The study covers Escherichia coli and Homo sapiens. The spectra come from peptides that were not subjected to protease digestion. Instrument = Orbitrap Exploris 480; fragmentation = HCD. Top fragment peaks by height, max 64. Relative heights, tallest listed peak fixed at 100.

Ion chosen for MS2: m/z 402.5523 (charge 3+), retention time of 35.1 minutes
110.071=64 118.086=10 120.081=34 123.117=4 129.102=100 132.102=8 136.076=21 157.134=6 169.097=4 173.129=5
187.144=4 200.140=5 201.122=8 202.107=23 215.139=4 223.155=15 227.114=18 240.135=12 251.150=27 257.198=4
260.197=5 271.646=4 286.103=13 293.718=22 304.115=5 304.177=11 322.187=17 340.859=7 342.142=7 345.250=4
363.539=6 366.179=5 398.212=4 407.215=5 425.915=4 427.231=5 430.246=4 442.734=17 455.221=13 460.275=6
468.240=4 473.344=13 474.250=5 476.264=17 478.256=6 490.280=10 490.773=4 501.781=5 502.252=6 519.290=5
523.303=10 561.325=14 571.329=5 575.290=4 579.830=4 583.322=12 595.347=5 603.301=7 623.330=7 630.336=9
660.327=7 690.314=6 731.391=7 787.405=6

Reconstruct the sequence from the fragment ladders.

The neutral mass calculated from the precursor m/z 402.5523 and charge 3+ is 1204.635 Da.

y-ion series, C-terminus onward, starting at 19.018 (water plus a proton):
y2 227.114: +208.096 = possibly A + H
y3 342.142: +115.028 = D
y4 455.221: +113.079 = L/I
y5 583.322: +128.101 = K
y7 787.405: +204.083 = possibly F + G
How far from the last y ion to MH+? 418.24 = a stretch that the mass alone does not identify

The b-ion series, read from the N-terminus, with a start of 1.007 (one proton):
b2 251.150: +250.143 = possibly H + L/I
b3 322.187: +71.037 = A
b5 476.264: +154.077 = possibly G + P
b6 623.330: +147.066 = F

Joining the ladders at b 322.187 and y 787.405: 97.06 = P
Joining the ladders at b 476.264 and y 787.405: 57.02 = G

So far the sequence reads [gap 250.143]APGFKLD[gap 208.096], with masses in place of the unread parts. L = Leu or Ile.

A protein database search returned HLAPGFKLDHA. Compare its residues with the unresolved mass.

The gap of 250.143 is HL, calculated 250.143.
The gap of 208.096 is HA, calculated 208.096.
Peptide mass: 1204.635 Da (calculated).

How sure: near certain
Labelled peaks: 227.114 = y2 | 342.142 = y3 | 455.221 = y4 | 583.322 = y5 | 787.405 = y7 | 442.734 = y8^2+ | 478.256 = y9^2+ | 251.150 = b2 | 322.187 = b3 | 476.264 = b5 | 623.330 = b6 | 490.280 = b9^2+ | 304.177 = b3-H2O | 223.155 = a2 | 366.179 = internal LDH | 430.246 = internal PGFK | 110.071 = imm(H) | 120.081 = imm(F)